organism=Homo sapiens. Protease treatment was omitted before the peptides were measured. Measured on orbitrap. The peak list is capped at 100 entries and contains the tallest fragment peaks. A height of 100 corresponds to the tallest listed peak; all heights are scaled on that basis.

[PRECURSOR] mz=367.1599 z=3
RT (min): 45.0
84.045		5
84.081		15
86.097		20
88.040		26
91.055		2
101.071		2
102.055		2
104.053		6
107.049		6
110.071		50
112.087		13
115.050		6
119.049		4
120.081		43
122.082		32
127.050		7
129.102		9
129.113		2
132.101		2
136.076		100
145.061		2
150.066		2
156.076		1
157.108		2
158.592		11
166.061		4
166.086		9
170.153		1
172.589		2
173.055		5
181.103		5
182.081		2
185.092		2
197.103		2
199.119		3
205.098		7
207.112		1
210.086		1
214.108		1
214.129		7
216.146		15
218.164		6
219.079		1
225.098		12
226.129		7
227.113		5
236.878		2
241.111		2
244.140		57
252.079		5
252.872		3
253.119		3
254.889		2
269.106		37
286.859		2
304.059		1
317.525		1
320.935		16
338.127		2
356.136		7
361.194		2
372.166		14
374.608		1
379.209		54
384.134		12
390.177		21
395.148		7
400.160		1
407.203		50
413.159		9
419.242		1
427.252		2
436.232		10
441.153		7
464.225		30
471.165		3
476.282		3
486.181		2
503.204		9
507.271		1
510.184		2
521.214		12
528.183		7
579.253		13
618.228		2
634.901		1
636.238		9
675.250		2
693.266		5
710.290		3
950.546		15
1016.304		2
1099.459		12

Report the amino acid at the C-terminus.
F = phenylalanine.

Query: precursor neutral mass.
Evaluating 3 × (m/z − 1.00728) gives 1098.458 Da.

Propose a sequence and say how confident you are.
#1 RSYGDMHSF (99%)

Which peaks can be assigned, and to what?
Imm-D	88.040
Imm-M	104.053
Imm-H	110.071
Imm-R-NH3	112.087
Imm-F	120.081
a1+	129.113
Imm-Y	136.076
internal GD-CO	145.061
y1+	166.086
internal GD	173.055
internal HS-CO	197.103
a2+	216.146
internal HS	225.098
b2-H2O+	226.129
b2-NH3+	227.113
internal MH-CO	241.111
b2+	244.140
y2+	253.119
internal MH	269.106
y6-H2O++	338.127
internal MHS	356.136
y3-H2O+	372.166
a3+	379.209
internal DMH	384.134
y3+	390.177
b3+	407.203
a4+	436.232
internal GDMH	441.153
b4+	464.225
internal DMHS	471.165
y4-H2O+	503.204
y4+	521.214
b5+	579.253
y5-H2O+	618.228
y5+	636.238
y6-H2O+	675.250
y6+	693.266
b6+	710.290
precursor+	1099.459

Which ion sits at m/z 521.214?
m/z 521.214 is labelled y4+, which refers to the last 4 residues (MHSF), charge 1+.

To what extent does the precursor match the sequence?
Expected m/z 367.1590; deviation +2.4 ppm.